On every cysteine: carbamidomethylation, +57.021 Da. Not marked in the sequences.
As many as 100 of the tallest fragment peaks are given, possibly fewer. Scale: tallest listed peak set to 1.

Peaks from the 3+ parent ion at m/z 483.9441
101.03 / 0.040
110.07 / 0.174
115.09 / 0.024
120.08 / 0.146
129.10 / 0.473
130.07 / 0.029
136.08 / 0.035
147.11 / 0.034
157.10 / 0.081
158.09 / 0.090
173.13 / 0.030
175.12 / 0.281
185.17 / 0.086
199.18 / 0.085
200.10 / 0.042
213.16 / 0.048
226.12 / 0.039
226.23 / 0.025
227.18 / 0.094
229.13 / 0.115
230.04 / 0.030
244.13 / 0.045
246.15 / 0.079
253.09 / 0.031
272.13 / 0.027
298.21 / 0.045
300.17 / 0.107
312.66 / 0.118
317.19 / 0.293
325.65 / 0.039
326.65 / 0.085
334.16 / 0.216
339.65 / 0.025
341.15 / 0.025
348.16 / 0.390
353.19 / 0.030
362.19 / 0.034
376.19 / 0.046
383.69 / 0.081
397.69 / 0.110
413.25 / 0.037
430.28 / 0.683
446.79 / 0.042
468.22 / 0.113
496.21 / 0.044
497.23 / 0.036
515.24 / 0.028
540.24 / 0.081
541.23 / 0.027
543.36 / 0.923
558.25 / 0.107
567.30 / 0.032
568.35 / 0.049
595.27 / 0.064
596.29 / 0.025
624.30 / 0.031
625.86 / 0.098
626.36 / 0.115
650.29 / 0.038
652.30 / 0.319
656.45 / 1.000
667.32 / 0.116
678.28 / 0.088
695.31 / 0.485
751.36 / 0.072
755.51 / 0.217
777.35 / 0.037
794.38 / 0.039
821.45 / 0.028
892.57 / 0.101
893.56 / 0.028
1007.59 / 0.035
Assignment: [Carbamyl]-GVDKDHVLLLAAR
ID confidence: 90%
Modifications: carbamylation on the N-terminus | Molecular formula: C63H108N20O19 | Calculated monoisotopic mass: 1448.8100 Da | Precursor mass error: +0.4 ppm | Measured neutral mass: 1448.810 Da | Order taken from the database: none
Peak labels: [(101.03, "b1"), (110.07, "immonium H"), (158.09, "y1-NH3"), (175.12, "y1"), (185.17, "internal VL-CO"), (199.18, "internal LL-CO"), (200.10, "b2"), (213.16, "internal VL"), (227.18, "internal LL"), (229.13, "y2-NH3"), (244.13, "internal DK"), (246.15, "y2"), (253.09, "internal DH"), (298.21, "internal LLA"), (300.17, "y3-NH3"), (317.19, "y3"), (339.65, "b6-NH3++"), (348.16, "b6++"), (397.69, "b7++"), (413.25, "y4-NH3"), (430.28, "y4"), (446.79, "y8++"), (496.21, "internal DKDH"), (540.24, "b5-H2O"), (541.23, "b5-NH3"), (543.36, "y5"), (558.25, "b5"), (568.35, "y10++"), (625.86, "y11++"), (626.36, "y11++ isotope"), (656.45, "y6"), (667.32, "a6"), (678.28, "b6-NH3"), (695.31, "b6"), (755.51, "y7"), (777.35, "b7-NH3"), (794.38, "b7"), (892.57, "y8"), (1007.59, "y9")]

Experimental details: Protease used: trypsin. For these measurements the instrument was Q Exactive.